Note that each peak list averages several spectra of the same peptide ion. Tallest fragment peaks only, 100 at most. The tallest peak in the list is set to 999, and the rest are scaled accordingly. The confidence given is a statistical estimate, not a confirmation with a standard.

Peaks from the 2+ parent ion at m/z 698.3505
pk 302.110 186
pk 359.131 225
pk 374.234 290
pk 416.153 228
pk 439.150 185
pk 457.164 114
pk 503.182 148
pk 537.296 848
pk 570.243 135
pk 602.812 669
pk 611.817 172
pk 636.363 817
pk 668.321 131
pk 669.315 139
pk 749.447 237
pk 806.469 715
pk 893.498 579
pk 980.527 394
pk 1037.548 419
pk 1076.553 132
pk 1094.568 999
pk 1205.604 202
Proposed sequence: [Acetyl]-MQGGSSGIVYGGLK
Estimated confidence: almost certain, 99%
Competing matches: none
Modified residues: acetylation on the N-terminus | Formula: C60H98N16O20S | Residues the ladder does not order: G11-K14
Fragment annotation: 302.110 [b2] | 359.131 [b3] | 374.234 [y4] | 416.153 [b4] | 503.182 [b5] | 537.296 [y5] | 602.812 [y13-H2O 2+] | 611.817 [y13 2+] | 636.363 [y6] | 749.447 [y7] | 806.469 [y8] | 893.498 [y9] | 980.527 [y10] | 1037.548 [y11] | 1076.553 [y12-H2O] | 1094.568 [y12] | 1205.604 [y13-NH3]

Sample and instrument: The sample was taken from Zea mays. How were the ions fragmented? By CID.